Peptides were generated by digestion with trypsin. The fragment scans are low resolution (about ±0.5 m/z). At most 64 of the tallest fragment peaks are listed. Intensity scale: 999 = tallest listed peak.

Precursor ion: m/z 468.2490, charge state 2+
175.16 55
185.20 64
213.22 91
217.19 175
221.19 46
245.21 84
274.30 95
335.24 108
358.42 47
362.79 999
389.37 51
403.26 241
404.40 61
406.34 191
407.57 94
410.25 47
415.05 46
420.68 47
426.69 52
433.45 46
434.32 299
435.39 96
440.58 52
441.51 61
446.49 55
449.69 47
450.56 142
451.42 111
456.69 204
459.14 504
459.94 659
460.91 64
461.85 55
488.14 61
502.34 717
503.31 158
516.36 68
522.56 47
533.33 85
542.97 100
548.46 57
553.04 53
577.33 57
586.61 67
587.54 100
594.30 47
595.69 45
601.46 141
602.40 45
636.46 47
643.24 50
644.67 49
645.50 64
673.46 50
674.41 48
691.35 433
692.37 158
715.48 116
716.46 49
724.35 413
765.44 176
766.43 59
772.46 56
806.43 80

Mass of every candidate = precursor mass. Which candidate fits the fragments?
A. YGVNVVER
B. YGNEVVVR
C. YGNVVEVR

Answer: C, YGNVVEVR.

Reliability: 99%
Matched peaks: 175.16 -> y1 | 274.30 -> y2 | 403.26 -> y3 | 502.34 -> y4 | 601.46 -> y5 | 715.48 -> y6 | 772.46 -> y7 | 221.19 -> b2 | 335.24 -> b3 | 434.32 -> b4 | 533.33 -> b5 | 516.36 -> b5-NH3 | 459.14 -> precursor-H2O(2+) | 404.40 -> y3 M+1 | 435.39 -> b4 M+1 | 503.31 -> y4 M+1 | 602.40 -> y5 M+1 | 716.46 -> y6 M+1